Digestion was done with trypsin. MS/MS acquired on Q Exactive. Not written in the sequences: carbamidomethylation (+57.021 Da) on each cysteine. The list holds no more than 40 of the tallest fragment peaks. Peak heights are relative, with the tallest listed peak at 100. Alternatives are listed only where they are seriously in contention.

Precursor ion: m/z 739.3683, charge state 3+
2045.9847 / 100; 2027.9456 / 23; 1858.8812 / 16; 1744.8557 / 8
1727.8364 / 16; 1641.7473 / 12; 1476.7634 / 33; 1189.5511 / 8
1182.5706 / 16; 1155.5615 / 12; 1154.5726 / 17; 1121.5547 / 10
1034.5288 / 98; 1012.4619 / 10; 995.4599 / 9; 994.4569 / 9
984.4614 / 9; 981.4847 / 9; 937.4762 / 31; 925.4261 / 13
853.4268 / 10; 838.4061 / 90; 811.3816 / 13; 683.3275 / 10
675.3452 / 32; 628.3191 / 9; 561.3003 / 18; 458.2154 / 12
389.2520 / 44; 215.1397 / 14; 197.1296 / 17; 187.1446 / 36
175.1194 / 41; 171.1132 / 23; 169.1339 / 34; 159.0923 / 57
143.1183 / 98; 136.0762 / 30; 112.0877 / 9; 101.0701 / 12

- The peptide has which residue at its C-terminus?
  Arginine (R).

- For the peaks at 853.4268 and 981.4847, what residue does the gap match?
  A difference of 128.0579 is observed; it matches glutamine (Q), residue mass 128.0586.

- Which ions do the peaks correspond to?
  - 175.1194: y1+
- 389.2520: y3+
- 561.3003: y5+
- 675.3452: y6+
- 838.4061: y7+
- 937.4762: y8+
- 1034.5288: y9+
- 1121.5547: y10+
- 2045.9847: y17+
- 171.1132: b2+
- 628.3191: b5+
- 853.4268: b7+
- 981.4847: b8+
- 1182.5706: b10+
- 1727.8364: y15-NH3+
- 143.1183: a2+
- 1154.5726: a10+
- 169.1339: int(PV-CO)
- 187.1446: int(TI-CO)
- 197.1296: int(PV)
- 215.1397: int(TI)
- 458.2154: int(WDR)
- 101.0701: imm(Q)
- 112.0877: imm(R-NH3)
- 136.0762: imm(Y)
- 159.0923: imm(W)

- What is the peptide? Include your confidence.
  AVWDRPQQNSPVYNGDTIR, almost certain, 99%

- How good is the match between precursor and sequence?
  Theoretical m/z 739.3663; mass error +2.7 ppm.